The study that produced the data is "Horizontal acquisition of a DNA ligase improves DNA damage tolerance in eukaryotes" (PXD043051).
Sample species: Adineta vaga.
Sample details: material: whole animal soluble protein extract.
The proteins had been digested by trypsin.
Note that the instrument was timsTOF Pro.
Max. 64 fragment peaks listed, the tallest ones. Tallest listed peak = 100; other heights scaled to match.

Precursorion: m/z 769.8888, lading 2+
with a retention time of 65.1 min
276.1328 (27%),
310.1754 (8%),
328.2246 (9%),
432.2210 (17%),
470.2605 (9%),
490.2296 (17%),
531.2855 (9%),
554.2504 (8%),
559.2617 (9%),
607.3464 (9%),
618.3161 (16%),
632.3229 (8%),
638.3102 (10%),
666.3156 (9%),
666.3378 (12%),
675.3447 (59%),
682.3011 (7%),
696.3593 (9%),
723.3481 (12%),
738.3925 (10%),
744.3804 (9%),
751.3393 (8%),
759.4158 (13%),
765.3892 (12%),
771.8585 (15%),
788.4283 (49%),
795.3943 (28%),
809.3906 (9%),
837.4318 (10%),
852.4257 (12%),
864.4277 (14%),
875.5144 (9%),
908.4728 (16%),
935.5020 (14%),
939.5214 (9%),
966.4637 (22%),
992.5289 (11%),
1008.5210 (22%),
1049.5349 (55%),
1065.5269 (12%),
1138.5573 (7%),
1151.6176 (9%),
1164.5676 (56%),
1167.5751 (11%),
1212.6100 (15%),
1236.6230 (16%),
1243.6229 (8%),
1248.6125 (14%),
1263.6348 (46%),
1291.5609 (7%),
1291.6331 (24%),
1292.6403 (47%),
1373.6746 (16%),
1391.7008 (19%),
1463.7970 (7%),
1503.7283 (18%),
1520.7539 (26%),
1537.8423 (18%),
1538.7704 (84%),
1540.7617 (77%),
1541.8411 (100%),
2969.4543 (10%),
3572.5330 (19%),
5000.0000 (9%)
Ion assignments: y3 = 432.2210, y4 = 531.2855, y5 = 618.3161, y6 = 675.3447, y7 = 788.4283, y8 = 935.5020, y9 = 992.5289, y10 = 1049.5349, y11 = 1164.5676, y12 = 1263.6348, y12++ = 632.3229, y13 = 1391.7008, y13++ = 696.3593, b2 = 276.1328, b4 = 490.2296, b7 = 751.3393, b8 = 864.4277, y13-H2O = 1373.6746, a7 = 723.3481, prec = 1538.7704
Candidates:
* FQVDGGFLGSVEQR [0.99]
PTMs: none
Formula: C68H103N19O22
Calculated mass: 1537.7525 Da
Intensity explained: 42%
Backbone bonds with an ion: 11 of 13
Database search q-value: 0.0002
Neutral mass: 1537.763 Da